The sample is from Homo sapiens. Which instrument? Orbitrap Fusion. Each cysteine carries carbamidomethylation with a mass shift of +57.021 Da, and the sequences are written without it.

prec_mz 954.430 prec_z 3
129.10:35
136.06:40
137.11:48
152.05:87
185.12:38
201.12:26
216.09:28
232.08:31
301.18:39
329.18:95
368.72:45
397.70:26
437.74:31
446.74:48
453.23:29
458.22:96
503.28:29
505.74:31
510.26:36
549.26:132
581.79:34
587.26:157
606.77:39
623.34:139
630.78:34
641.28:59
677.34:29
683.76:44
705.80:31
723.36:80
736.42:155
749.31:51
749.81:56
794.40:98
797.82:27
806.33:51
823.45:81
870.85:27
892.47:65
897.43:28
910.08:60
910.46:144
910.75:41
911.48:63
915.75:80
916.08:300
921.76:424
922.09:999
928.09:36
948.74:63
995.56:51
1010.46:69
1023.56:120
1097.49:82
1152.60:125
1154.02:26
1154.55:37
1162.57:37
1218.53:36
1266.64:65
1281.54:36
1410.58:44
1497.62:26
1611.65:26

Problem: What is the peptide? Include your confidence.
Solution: R[Label:13C(6)15N(4)]ASQGLLSSIENSES[Phospho]DSSEAK[Label:13C(6)15N(2)]EEGSR[Label:13C(6)15N(4)] [almost certain, 98%]

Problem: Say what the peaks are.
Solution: 185.12 y1; 329.18 y3; 458.22 y4; 587.26 y5; 723.36 y6; 794.40 y7; 397.70 y7++; 1010.46 y9; 505.74 y9++; 1097.49 y10; 549.26 y10++; 606.77 y11++; 453.23 b4; 510.26 b5; 623.34 b6; 736.42 b7; 368.72 b7++; 823.45 b8; 1023.56 b10; 1152.60 b11; 1266.64 b12; 677.34 b13++; 1281.54 y12-H3PO4; 641.28 y12-H3PO4++; 1410.58 y13-H3PO4; 705.80 y13-H3PO4++; 1497.62 y14-H3PO4; 749.31 y14-H3PO4++; 1611.65 y15-H3PO4; 806.33 y15-H3PO4++; 870.85 y16-H3PO4++; 892.47 b9-H2O; 446.74 b9-H2O++; 503.28 b10-H2O++; 995.56 a10; 921.76 parent-H3PO4+++; 948.74 parent-NH3+++; 201.12 int. LS; 749.81 y14-H3PO4++ iso1; 922.09 parent-H3PO4+++ iso1

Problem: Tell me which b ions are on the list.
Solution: b4, b5, b6, b7, b8, b10, b11, b12 and b13.

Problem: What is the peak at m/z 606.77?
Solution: The peak at m/z 606.77 is y11++: the last 11 residues (DSSEAKEEGSR), charge 2+.

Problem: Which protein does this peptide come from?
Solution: Telomere-associated protein RIF1 (RIF1, Q5UIP0), residues 1540 to 1565.

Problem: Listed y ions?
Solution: y1, y3, y4, y5, y6, y7, y9, y10 and y11.